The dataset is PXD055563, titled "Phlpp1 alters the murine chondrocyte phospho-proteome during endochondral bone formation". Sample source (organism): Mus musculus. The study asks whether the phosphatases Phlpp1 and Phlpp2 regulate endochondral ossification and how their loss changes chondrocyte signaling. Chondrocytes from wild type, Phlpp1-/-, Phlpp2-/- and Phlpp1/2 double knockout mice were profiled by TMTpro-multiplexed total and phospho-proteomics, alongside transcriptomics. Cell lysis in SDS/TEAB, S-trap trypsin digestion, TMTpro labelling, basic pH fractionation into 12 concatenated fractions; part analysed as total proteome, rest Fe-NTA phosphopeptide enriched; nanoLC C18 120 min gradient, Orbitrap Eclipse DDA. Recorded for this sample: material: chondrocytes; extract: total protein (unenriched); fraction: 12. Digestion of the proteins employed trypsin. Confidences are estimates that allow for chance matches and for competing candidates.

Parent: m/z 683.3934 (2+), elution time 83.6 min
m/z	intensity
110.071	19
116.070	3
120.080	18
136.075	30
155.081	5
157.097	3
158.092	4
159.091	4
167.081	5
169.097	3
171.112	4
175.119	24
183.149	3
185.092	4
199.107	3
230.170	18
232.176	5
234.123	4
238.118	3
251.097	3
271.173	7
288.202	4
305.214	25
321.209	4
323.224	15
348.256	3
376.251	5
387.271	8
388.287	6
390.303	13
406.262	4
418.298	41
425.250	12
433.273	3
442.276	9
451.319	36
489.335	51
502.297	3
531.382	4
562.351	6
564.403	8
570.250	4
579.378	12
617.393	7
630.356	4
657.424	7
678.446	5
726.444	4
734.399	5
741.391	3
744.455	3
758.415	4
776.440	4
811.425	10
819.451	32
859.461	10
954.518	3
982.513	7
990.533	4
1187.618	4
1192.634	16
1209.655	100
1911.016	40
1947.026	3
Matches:
- [TMTpro]-ASFSNLPGLR (90%)
Elemental formula: C55[13C]7H101N15[15N]2O17; Matched intensity: 17%; Bonds covered: 5 of 9; From protein: G-protein-signaling modulator 2 (Gpsm2, Q8VDU0); Protein's organism: Mus musculus
Identified fragments: 305.21 = whole tag, 175.12 = y1, 120.08 = imm. F, 425.25 = y4-NH3, 811.43 = b5, 442.28 = y4, 271.17 = y2-NH3, 376.25 = b1, 288.20 = y2, 158.09 = y1-NH3, 990.53 = y9, 348.26 = a1
Likely interfering peptide: [TMTpro]-IAQSDYIPTQQDVLR, 3+, precursor 684.37. Ions: 387.27 = y3, 489.34 = b2, 502.30 = y4, 617.39 = b3, 630.36 = y5, 758.42 = y6, 819.45 = b5, 859.46 = y7, 982.51 = b6